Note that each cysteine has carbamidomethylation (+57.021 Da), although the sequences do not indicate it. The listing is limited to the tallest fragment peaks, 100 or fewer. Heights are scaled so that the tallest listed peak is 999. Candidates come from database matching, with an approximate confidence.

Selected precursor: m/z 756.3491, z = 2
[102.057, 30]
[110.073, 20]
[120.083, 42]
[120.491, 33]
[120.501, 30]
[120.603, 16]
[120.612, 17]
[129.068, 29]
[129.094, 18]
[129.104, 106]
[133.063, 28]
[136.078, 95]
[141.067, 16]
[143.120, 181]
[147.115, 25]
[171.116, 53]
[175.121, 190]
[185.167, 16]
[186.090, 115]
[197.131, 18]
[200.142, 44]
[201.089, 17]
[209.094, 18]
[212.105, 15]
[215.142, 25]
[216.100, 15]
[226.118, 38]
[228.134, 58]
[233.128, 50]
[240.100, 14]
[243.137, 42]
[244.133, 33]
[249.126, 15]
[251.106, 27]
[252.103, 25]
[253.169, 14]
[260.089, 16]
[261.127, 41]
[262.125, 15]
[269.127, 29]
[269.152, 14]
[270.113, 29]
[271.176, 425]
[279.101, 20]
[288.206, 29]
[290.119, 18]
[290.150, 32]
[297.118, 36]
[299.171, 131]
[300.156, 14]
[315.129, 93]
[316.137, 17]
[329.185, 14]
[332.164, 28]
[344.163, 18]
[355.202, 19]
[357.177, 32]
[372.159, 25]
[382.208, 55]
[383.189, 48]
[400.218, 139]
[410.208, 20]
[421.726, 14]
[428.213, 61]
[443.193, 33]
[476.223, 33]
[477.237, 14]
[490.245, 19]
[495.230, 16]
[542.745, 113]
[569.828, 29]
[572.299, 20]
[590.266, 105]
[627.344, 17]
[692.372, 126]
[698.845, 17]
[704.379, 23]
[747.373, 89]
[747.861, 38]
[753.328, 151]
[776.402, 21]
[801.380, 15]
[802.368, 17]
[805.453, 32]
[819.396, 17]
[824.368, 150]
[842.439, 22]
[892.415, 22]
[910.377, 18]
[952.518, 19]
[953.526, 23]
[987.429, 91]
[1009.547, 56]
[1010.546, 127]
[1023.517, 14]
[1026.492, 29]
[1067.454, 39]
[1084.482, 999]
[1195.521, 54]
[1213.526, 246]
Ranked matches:
1) AGGIEPYAYNWDR (high)
Mods: none
Formula: C69H94N18O21
Backbone bonds with an ion: 9 of 12
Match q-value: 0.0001
Source protein: Lysine--tRNA ligase (AXG93_2852s1540, A0A176WLD0)
Residues: 121-133
Species: Marchantia polymorpha
Precursor neutral mass: 1510.684 Da
Matched peaks:
175.121  y(1)
476.223  y(3)
590.266  y(4)
753.328  y(5)
824.368  y(6)
987.429  y(7)
1084.482  y(8)
542.745  y(8)++
1213.526  y(9)
129.068  b(2)
299.171  b(4)
428.213  b(5)
1067.454  y(8)-NH3
1195.521  y(9)-H2O
271.176  a(4)
400.218  a(5)
228.134  int. GGI
300.156  int. GIE
357.177  int. GGIE
136.078  immonium Y

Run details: organism=Marchantia polymorpha. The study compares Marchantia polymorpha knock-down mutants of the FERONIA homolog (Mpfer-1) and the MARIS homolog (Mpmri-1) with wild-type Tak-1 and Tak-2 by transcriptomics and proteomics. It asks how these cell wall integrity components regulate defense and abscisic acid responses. Proteolysis was carried out with trypsin. Setup: Q Exactive Plus, HCD.